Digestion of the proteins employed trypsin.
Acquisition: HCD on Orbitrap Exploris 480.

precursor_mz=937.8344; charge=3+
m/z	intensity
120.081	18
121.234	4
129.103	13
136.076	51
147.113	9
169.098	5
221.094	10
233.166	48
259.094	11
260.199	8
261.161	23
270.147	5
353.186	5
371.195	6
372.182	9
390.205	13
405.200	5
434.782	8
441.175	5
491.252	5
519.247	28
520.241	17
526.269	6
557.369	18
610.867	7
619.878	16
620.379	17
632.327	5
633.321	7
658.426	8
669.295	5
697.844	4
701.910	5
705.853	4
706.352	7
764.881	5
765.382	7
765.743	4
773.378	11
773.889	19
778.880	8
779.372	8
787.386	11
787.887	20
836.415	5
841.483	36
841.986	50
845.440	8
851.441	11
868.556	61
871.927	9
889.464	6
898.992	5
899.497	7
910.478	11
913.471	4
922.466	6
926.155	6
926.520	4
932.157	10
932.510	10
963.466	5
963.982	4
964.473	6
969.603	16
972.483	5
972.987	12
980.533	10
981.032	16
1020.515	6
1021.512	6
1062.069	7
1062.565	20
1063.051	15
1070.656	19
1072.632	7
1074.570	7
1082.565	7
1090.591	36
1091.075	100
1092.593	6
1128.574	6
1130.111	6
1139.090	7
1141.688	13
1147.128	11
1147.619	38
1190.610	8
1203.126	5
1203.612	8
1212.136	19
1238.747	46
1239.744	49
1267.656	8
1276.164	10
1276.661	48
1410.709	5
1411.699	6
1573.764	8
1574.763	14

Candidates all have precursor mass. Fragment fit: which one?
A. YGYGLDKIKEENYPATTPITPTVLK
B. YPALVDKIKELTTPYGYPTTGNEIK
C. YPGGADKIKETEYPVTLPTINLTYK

Candidate A, YGYGLDKIKEENYPATTPITPTVLK.

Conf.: 0.99
Interpreted peaks:
- 147.113: y(1)
- 260.199: y(2)
- 557.369: y(5)
- 658.426: y(6)
- 868.556: y(8)
- 434.782: y(8)++
- 969.603: y(9)
- 1070.656: y(10)
- 1141.688: y(11)
- 1238.747: y(12)
- 619.878: y(12)++
- 221.094: b(2)
- 441.175: b(4)
- 669.295: b(6)
- 910.478: b(8)
- 1410.709: b(12)
- 705.853: b(12)++
- 1573.764: b(13)
- 787.386: b(13)++
- 972.483: b(17)++
- 1276.661: b(23)++
- 129.103: y(1)-H2O
- 610.867: y(12)-H2O++
- 779.372: b(7)-H2O
- 778.880: b(13)-NH3++
- 963.466: b(17)-H2O++
- 1267.656: b(23)-H2O++
- 932.157: precursor-NH3+++
- 270.147: internal PAT
- 371.195: internal PATT
- 136.076: Y immonium
- 620.379: y(12)++ M+1
- 706.352: b(12)++ M+1
- 787.887: b(13)++ M+1
- 1239.744: y(12) M+1
- 1574.763: b(13) M+1